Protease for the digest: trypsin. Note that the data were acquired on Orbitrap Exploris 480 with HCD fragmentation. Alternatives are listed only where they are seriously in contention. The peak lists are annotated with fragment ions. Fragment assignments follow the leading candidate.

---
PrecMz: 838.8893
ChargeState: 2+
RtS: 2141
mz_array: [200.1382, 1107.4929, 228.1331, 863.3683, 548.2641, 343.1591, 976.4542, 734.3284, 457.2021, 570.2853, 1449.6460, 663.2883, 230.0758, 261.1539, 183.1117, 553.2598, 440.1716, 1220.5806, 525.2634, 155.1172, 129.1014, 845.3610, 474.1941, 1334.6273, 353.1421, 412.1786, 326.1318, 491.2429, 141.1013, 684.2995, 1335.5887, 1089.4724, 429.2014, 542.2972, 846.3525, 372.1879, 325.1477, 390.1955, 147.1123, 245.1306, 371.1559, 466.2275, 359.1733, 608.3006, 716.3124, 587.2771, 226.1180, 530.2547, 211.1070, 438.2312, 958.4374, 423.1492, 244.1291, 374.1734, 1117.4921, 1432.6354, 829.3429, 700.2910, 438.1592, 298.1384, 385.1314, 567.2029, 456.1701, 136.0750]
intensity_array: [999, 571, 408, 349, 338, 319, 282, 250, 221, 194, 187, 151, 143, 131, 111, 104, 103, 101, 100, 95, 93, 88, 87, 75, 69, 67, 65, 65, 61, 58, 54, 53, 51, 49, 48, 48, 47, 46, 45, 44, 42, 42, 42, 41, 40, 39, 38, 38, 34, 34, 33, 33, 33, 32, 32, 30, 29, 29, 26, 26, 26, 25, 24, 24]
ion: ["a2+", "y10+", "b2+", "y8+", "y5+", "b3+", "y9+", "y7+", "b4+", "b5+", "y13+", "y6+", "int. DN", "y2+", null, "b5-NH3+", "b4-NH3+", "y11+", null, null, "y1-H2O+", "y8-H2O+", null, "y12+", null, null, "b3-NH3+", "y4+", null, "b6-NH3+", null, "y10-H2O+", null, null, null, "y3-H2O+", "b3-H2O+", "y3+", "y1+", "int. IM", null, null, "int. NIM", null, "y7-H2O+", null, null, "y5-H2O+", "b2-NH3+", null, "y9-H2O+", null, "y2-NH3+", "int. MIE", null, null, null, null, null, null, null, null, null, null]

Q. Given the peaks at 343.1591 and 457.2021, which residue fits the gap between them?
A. Measured gap 114.0430 versus residue mass 114.0429: a match to asparagine (N).

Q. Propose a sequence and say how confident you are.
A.
  NIDNIMIEADGTENK [near certain]

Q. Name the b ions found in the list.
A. b2, b3, b4 and b5.

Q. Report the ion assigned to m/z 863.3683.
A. m/z 863.3683 is y8+: the last 8 residues (EADGTENK), charge 1+.